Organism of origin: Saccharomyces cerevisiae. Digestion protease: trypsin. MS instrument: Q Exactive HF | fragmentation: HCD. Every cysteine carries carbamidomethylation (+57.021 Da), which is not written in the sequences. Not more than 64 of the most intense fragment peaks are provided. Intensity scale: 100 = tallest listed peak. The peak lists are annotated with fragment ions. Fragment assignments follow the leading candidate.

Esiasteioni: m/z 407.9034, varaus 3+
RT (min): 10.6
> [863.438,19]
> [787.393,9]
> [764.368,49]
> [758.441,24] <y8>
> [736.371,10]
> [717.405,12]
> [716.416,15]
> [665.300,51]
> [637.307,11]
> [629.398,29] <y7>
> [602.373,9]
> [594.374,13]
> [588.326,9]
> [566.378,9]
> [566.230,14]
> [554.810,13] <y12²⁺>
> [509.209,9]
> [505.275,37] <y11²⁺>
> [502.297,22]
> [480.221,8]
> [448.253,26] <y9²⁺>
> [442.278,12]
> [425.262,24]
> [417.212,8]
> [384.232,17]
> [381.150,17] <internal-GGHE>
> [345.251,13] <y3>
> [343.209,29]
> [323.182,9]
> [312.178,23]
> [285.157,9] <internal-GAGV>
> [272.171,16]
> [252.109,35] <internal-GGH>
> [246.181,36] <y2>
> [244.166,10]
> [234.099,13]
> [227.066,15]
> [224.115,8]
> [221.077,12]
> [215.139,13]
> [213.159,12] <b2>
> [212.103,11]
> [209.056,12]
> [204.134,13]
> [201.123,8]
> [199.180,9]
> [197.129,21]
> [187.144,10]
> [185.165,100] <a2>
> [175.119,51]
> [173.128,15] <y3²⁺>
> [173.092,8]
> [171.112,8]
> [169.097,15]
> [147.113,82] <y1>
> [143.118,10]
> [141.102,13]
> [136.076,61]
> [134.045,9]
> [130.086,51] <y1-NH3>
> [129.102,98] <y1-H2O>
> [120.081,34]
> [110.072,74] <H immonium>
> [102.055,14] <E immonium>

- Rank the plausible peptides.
  LVGGHEGAGVVVK, 99%

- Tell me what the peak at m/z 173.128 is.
  You are looking at y3²⁺ at m/z 173.128, which corresponds to the last 3 residues (VVK), charge 2+.

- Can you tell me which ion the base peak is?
  You are looking at a2 at m/z 185.165, which corresponds to the first 2 residues (LV), charge 1+, minus CO.

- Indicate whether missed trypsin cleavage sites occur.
  Missed sites: 0.